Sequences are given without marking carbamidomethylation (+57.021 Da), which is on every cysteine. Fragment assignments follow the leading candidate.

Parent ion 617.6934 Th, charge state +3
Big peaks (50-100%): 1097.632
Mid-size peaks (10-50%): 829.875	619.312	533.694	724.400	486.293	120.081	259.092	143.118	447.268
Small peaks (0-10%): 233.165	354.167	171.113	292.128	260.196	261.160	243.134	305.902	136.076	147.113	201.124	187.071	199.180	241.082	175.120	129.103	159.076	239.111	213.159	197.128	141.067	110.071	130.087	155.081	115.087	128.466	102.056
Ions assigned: [(102.056, "imm(E)"), (110.071, "imm(H)"), (120.081, "imm(F)"), (129.103, "y1-H2O+"), (130.087, "y1-NH3+"), (143.118, "a2+"), (147.113, "y1+"), (171.113, "b2+"), (213.159, "int(IV)"), (233.165, "int(LF-CO)"), (241.082, "int(EE-H2O)"), (243.134, "int(EI)"), (259.092, "int(EE)"), (260.196, "y2+"), (261.160, "int(LF)"), (486.293, "y4+"), (724.400, "y6+"), (1097.632, "y9+")]
What it could be:
  AVEEIVLFILHTPELK: 90%
Mods: none
Formula: C88H143N19O24
Error: +1.6 ppm
Share of listed intensity explained: 59%
Bond coverage: 6 of 15
Neutral mass: 1850.058 Da

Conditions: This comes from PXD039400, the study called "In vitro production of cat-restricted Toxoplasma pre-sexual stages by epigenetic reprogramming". The study covers Homo sapiens and Toxoplasma gondii RH. Peptides were produced with trypsin as the protease. Spectra were acquired on Q Exactive HF.